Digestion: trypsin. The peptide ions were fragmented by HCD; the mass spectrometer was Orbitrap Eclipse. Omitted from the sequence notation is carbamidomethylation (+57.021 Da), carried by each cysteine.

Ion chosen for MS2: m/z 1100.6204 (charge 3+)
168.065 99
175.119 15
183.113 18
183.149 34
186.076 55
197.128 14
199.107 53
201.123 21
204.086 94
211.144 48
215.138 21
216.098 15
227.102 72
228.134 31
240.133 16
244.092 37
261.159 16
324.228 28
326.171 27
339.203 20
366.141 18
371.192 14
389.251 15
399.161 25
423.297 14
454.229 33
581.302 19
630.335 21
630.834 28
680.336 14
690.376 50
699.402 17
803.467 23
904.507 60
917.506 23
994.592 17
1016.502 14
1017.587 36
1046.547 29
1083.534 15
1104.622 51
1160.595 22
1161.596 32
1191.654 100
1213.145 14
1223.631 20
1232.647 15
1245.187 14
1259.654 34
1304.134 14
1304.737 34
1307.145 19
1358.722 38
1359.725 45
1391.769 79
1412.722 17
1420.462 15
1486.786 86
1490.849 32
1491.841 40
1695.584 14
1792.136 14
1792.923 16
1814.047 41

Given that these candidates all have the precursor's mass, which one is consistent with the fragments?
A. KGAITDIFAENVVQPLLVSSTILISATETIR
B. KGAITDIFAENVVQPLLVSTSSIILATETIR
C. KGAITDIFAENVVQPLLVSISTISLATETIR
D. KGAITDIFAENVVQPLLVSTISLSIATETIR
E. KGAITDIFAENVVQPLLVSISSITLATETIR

The answer is KGAITDIFAENVVQPLLVSISSITLATETIR, option E.

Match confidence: confident
Assignments:
- y(1), 175.12
- y(3), 389.25
- y(6), 690.38
- y(7), 803.47
- y(8), 904.51
- y(9), 1017.59
- y(10), 1104.62
- y(11), 1191.65
- y(12), 1304.74
- y(13), 1391.77
- y(14), 1490.85
- y(17), 1814.05
- b(7), 699.40
- b(9), 917.51
- b(10), 1046.55
- b(11), 1160.60
- b(12), 1259.65
- b(12)^2, 630.34
- b(13), 1358.72
- b(14), 1486.79
- b(3)-17, 240.13
- int(SI-18), 183.11
- int(PL-28), 183.15
- int(IT-18), 197.13
- int(SI), 201.12
- int(PL), 211.14
- int(IT), 215.14
- int(EN-28), 216.10
- int(VQ), 228.13
- int(EN), 244.09
- int(IF), 261.16
- int(PLL), 324.23
- int(QPL), 339.20
- int(PLLV), 423.30
- b(12)^2+i, 630.83
- b(13)+i, 1359.73
- y(14)+i, 1491.84